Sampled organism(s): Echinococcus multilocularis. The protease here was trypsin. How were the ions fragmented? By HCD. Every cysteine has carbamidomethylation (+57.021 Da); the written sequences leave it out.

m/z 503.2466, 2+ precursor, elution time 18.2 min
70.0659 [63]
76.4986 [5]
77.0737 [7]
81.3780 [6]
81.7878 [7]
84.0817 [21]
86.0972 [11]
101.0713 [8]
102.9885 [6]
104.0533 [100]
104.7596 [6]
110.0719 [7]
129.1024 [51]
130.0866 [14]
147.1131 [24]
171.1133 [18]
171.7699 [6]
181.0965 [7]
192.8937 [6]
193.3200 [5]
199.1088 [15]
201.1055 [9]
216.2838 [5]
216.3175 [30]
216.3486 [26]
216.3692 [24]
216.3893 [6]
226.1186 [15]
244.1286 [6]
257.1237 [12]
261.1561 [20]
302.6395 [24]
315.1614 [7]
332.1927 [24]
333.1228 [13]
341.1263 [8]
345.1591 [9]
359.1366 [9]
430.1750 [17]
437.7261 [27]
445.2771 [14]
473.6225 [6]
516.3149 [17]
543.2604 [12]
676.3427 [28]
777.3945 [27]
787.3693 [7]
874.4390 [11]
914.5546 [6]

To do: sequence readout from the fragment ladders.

Precursor: m/z 503.2466; charge: 2+; neutral mass: 1004.479 Da.

y fragments, read from the C-terminus, starting with one water and one proton (19.018):
y1 147.1131: +128.0953 = K
y2 261.1561: +114.0430 = N
y3 332.1927: +71.0366 = A
y4 445.2771: +113.0844 = L/I
y5 516.3149: +71.0378 = A
y6 676.3427: +160.0278 = C(+57.02)
y7 777.3945: +101.0518 = T
y8 874.4390: +97.0445 = P
From the end of the y ladder to the whole peptide (MH+): 131.05 = M

The assignment is MPTCAIANK, and calculation gives its mass as 1004.478 Da. The mass differences alone cannot distinguish L from I.

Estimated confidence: very strong, 99%
Identified fragments: 104.05 (imm. M), 70.07 (imm. P), 129.10 (y1-18), 676.34 (y6), 777.39 (y7), 437.73 (y8^2), 147.11 (y1), 332.19 (y3), 84.08 (imm. K-17), 261.16 (y2), 171.11 (internal PT-28), 430.18 (internal PTCA), 516.31 (y5), 199.11 (internal PT), 130.09 (y1-17), 445.28 (y4), 333.12 (internal TCA), 543.26 (internal PTCAI), 86.10 (imm. L/I), 874.44 (y8), 201.11 (a2), 345.16 (internal CAI), 359.14 (internal PTC), 341.13 (internal PTC-18), 181.10 (internal PT-18), 244.13 (y2-17)